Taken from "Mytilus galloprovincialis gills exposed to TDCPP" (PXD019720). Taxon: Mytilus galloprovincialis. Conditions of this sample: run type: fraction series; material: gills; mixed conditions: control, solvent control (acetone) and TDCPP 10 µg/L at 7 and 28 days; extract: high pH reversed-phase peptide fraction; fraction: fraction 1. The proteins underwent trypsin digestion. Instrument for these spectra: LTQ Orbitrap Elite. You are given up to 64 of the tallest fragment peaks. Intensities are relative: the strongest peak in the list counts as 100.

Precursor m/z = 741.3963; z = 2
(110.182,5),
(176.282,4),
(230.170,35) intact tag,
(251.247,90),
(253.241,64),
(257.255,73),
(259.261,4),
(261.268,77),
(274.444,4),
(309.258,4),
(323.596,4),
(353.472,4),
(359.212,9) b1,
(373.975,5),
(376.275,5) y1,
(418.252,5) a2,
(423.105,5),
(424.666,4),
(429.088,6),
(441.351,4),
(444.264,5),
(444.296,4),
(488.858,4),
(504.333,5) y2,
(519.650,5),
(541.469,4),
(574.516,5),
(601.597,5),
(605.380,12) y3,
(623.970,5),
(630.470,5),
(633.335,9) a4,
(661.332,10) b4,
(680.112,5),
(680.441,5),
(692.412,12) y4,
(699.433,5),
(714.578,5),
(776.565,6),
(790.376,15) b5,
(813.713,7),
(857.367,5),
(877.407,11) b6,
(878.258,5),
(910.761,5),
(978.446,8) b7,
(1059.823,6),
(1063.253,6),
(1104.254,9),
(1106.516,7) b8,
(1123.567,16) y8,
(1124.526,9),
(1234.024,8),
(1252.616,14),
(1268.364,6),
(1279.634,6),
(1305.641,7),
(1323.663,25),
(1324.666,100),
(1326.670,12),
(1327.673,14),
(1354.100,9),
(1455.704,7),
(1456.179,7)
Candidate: (+229.16)-ESSQESTQK(+229.16) (confidence 90%)
Calculated monoisotopic mass: 1480.7775 Da
Mass error: +0.4 ppm
Bond coverage: 6 of 8
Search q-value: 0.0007
Measured neutral mass: 1480.778 Da
Order taken from the database: S2-Q4